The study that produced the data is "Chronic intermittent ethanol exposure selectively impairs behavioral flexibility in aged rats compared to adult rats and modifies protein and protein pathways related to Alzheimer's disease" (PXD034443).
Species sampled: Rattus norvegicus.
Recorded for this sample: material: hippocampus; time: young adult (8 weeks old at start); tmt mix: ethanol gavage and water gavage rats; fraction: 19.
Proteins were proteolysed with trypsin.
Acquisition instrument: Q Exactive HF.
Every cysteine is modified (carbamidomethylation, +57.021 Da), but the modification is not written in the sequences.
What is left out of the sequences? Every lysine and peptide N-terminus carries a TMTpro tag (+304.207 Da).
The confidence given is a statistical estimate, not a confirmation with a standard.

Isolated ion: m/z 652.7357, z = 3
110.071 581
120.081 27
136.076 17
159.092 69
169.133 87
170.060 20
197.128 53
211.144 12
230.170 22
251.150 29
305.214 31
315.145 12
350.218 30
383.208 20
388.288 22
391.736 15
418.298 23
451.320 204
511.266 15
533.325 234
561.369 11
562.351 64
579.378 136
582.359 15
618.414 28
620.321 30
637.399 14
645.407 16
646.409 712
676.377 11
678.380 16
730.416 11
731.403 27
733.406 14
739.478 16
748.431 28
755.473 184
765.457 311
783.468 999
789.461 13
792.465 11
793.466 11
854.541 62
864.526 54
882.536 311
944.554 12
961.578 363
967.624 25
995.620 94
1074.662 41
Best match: LDLHVIPVWQK (confidence 99%)
Mods: only the fixed ones; Molecular formula: C81[13C]14H152N18[15N]4O21; Calculated mass: 1955.1853 Da; Error: -0.0 ppm; Share of listed intensity explained: 94%; Bonds covered: 10 of 10; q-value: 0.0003; Protein match: Neuroendocrine convertase 1 (Pcsk1, P28840); Location: 144-154; Protein's organism: Rattus norvegicus; Order not fixed by the main ion series: none
Fragment ions: 110.07 is imm(H), 159.09 is imm(W), 169.13 is internal PV-CO, 197.13 is internal PV, 211.14 is internal IP, 251.15 is internal LH, 305.21 is cleaved tag, 315.15 is internal WQ, 350.22 is internal LHV, 383.21 is internal PVW, 418.30 is b1+, 451.32 is y1+, 511.27 is internal PVWQ, 533.33 is b2+, 561.37 is y2-H2O+, 562.35 is y2-NH3+, 579.38 is y2+, 618.41 is a3+, 646.41 is b3+, 748.43 is y3-NH3+, 755.47 is a4+, 765.46 is y3+, 783.47 is b4+, 854.54 is a5+, 864.53 is y4+, 882.54 is b5+, 944.55 is y5-NH3+, 961.58 is y5+, 967.62 is a6+, 995.62 is b6+, 1074.66 is y6+